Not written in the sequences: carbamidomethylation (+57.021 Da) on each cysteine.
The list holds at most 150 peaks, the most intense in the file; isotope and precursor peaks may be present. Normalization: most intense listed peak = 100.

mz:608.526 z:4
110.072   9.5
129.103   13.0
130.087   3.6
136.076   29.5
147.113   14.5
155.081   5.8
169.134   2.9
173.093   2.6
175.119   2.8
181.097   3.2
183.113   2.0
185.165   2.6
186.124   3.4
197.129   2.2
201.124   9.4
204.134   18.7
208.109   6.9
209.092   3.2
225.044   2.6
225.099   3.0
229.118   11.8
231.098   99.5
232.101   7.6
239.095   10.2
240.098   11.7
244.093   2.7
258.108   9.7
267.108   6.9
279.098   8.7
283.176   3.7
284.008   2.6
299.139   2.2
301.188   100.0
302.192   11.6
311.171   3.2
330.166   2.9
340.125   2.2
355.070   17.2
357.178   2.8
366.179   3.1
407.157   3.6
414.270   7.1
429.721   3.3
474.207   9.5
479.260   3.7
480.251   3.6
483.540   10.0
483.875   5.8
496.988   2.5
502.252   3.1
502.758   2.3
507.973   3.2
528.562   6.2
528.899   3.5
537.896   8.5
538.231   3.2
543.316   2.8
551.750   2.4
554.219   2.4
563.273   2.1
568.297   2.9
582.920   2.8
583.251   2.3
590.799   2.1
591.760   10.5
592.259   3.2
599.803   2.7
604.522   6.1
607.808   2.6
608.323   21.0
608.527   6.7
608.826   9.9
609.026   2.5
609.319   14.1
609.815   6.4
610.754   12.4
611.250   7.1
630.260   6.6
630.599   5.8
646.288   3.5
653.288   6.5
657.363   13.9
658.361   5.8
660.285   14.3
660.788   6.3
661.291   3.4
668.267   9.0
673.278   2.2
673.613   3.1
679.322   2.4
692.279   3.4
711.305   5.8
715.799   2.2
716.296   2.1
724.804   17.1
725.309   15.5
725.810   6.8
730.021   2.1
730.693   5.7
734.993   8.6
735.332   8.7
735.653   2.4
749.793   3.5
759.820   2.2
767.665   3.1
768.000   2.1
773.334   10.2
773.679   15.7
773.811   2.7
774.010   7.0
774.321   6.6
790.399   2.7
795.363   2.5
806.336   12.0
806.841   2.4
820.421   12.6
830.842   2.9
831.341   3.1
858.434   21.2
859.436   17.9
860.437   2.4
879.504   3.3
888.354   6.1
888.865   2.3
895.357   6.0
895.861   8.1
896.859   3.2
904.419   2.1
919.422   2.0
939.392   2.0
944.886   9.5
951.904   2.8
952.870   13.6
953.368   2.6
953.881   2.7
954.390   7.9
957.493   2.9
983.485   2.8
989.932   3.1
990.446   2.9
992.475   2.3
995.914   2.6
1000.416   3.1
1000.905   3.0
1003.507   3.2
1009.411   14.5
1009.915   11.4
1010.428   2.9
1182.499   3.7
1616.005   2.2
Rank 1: IDSHAEEREDHEYYNEIPGK
Conf.: 0.99
Could also be: none close
Mods: none; Chemical formula: C104H151N29O39; Calculated monoisotopic mass: 2430.0724 Da; Intensity explained: 48%; Organism: Homo sapiens
Peak identities:
110.07: imm H
129.10: y1-H2O
130.09: y1-NH3
136.08: imm Y
147.11: y1
155.08: int. PG
186.12: y2-H2O
201.12: a2
204.13: y2
225.10: int. SH
229.12: b2
244.09: int. NE
267.11: int. HE
283.18: y3-H2O
301.19: y3
302.19: y3 isotope
340.13: int. DSH
357.18: int. NEI
407.16: int. YNE
414.27: y4
483.54: b12+++
483.88: b12+++ isotope
537.90: b13+++
538.23: b13+++ isotope
543.32: y5
591.76: b10++
592.26: b10++ isotope
608.53: parent++++
630.26: b15+++
630.60: b15+++ isotope
653.29: b6
657.36: y6
658.36: y6 isotope
660.29: b11++
660.79: b11++ isotope
661.29: b11++ 2nd isotope
673.28: b16+++
673.61: b16+++ isotope
715.80: b12-H2O++
716.30: b12-H2O++ isotope
724.80: b12++
725.31: b12++ isotope
725.81: b12++ 2nd isotope
734.99: y18+++
735.33: y18+++ isotope
773.33: y19+++
806.34: b13++
806.84: b13++ isotope
820.42: y7
944.89: b15++
983.49: y8
989.93: y16++
1000.42: b16-H2O++
1000.91: b16-NH3++
1009.41: b16++
1009.92: b16++ isotope
1182.50: b10

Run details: Origin (species): Homo sapiens. The technique used to fragment the peptides was HCD.